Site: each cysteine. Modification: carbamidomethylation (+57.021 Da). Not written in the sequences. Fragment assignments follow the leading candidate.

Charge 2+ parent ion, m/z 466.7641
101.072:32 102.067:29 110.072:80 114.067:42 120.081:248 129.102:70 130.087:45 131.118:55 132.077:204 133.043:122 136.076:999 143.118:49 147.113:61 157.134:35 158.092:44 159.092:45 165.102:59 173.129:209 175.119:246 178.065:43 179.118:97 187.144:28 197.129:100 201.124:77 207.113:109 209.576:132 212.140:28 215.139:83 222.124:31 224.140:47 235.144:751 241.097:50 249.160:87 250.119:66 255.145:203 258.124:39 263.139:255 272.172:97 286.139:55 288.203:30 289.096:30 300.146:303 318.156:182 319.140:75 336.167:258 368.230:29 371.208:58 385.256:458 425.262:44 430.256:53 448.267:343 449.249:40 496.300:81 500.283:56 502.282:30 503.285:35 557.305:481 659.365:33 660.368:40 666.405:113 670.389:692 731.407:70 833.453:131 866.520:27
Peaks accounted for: immonium Y (136.076); y1-NH3 (158.092); y1 (175.119); a2 (235.144); y2-NH3 (255.145); b2 (263.139); y2 (272.172); internal IGD (286.139); y3-NH3 (368.230); y3 (385.256); y4 (500.283); y5 (557.305); y6 (670.389); y7 (833.453)
ID: VYIGDLPR (confidence 99%)
Modifications: none
Calculated mass: 931.5127 Da
Observed mass: 931.514 Da
Order taken from the database: none

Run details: The specimen is from Macrostomum lignano. Experimental condition: strain: DV1; material: tail tissue; extract: deglycosylated. The digestion used trypsin. MS instrument: Q Exactive | fragmentation: HCD.